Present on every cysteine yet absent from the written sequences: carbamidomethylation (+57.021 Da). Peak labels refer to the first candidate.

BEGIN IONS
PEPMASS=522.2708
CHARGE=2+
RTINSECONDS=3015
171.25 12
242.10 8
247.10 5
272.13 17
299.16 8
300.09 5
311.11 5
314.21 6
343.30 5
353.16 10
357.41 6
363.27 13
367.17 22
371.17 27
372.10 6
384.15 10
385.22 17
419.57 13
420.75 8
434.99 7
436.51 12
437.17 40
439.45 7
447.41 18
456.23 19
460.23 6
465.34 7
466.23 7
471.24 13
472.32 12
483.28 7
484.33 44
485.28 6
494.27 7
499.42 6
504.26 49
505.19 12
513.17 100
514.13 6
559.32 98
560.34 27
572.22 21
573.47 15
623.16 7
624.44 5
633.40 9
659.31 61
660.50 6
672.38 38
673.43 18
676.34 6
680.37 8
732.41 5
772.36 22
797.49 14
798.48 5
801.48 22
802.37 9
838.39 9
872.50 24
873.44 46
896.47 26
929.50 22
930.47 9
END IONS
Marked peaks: 247.10: y2+, 384.15: y3+, 471.24: y4+, 572.22: y5+, 659.31: y6+, 772.36: y7+, 873.44: y8+, 437.17: y8++, 171.25: b2+, 272.13: b3+, 385.22: b4+, 797.49: b8+, 896.47: b9+, 367.17: b4-H2O+ or y3-NH3+, 513.17: prec-H2O++, 798.48: b8+ isotope
First choice: GITISTSHVE
Reliability: secure
Next best: none
PTMs: none
Precursor error: -2.3 ppm
Precursor neutral mass: 1042.527 Da

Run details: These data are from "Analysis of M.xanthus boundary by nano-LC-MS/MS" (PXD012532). Sample source (organism): Myxococcus xanthus DK 1622. Experimental condition: strain: DK1622; material: colony cells from interaction zone; medium: CTT agar (1.5%); pairing: wild type with wild type (non-boundary); genotype: wild type. Proteins were subjected to digestion with trypsin. Spectra were recorded on LTQ Orbitrap Velos using CID fragmentation. MS2 resolution: low (0.5 m/z tolerance).